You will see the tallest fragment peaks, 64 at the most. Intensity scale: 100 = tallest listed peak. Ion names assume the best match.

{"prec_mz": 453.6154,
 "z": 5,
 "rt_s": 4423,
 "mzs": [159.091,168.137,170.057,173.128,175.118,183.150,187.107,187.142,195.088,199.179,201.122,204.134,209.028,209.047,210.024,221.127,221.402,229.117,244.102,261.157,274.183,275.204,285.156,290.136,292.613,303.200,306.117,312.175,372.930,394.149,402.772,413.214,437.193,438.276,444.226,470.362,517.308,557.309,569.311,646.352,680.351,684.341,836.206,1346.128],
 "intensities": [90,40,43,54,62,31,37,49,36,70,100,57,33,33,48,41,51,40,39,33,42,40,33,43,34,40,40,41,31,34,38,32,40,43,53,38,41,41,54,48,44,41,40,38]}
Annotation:
* 159.091 = imm(W)
* 195.088 = b2
* 275.204 = y2
* 285.156 = y4++
* 306.117 = b3-H2O
* 438.276 = y3
* 569.311 = y4
* 684.341 = y5
Match: HGEPWQHYDGFILDMYKK, 90%
Chemical formula: C106H146N26O28S; Calculated mass: 2263.0521 Da; Matched intensity: 19%; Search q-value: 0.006; Protein: Putative NiFe hydrogenase large subunit (NITMOv2_1640, A0A088NAA0); Stretches of unproven order: H1-G2, E3-L13

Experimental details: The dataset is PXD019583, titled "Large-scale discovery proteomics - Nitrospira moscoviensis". Taxonomy: Nitrospira moscoviensis. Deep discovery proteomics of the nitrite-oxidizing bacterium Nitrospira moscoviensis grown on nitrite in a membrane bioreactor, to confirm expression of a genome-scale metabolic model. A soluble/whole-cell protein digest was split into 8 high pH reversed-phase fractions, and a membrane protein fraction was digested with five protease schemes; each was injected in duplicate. Sample details: run type: fraction series; strain: M-1; genome: NZ_CP011801.1; material: cells; medium: NOB mineral salts medium with nitrite; setting: membrane bioreactor, steady state; extract: soluble protein fraction, high pH reversed-phase fractionated; fraction: high pH fraction 6. The digesting enzyme was trypsin. Measurements were performed with Q Exactive as the instrument.